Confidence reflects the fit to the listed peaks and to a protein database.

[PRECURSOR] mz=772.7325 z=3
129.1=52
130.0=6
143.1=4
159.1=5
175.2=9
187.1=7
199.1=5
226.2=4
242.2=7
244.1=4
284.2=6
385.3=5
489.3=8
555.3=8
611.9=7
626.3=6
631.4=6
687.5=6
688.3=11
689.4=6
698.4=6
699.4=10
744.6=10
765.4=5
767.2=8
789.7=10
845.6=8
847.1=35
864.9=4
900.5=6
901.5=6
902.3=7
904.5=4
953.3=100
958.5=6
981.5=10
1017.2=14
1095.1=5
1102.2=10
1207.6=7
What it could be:
1. LGLKPDDRVDLISEFEGQER: 99%
Theoretical neutral mass: 2315.1757 Da
Intensity explained: 53%
Cleavages seen: 12 of 19
Observed mass: 2315.176 Da
Order taken from the database: G2-L3, R8-D10, S13-E14, F15-E16, G17-E19
Fragment ions:
129.1=52 [unknown]
130.0=6 [unknown]
143.1=4 [a2]
159.1=5 [unknown]
175.2=9 [y1]
187.1=7 [unknown]
199.1=5 [unknown]
226.2=4 [unknown]
242.2=7 [unknown]
244.1=4 [unknown]
284.2=6 [b3]
385.3=5 [unknown]
489.3=8 [y4]
555.3=8 [b10(2+)]
611.9=7 [b11(2+)]
626.3=6 [unknown]
631.4=6 [unknown]
687.5=6 [unknown]
688.3=11 [unknown]
689.4=6 [unknown]
698.4=6 [unknown]
699.4=10 [unknown]
744.6=10 [unknown]
765.4=5 [y6]
767.2=8 [unknown]
789.7=10 [y13(2+)]
845.6=8 [unknown]
847.1=35 [y14(2+)]
864.9=4 [unknown]
900.5=6 [unknown]
901.5=6 [unknown]
902.3=7 [unknown]
904.5=4 [y15(2+)]
953.3=100 [y16(2+)]
958.5=6 [unknown]
981.5=10 [y8]
1017.2=14 [y17(2+)]
1095.1=5 [unknown]
1102.2=10 [y19(2+)]
1207.6=7 [y10]

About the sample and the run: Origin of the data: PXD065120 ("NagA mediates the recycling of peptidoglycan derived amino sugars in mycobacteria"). Sample origin: Mycolicibacterium smegmatis. Sample details: material: whole cells; medium: Middlebrook 7H9; time: mid-exponential phase (OD600 0.8); genotype: wild type. Enzymatic digestion was performed using trypsin. Instrument used: Orbitrap Fusion. Low-resolution MS/MS; allow 0.5 m/z on fragment masses.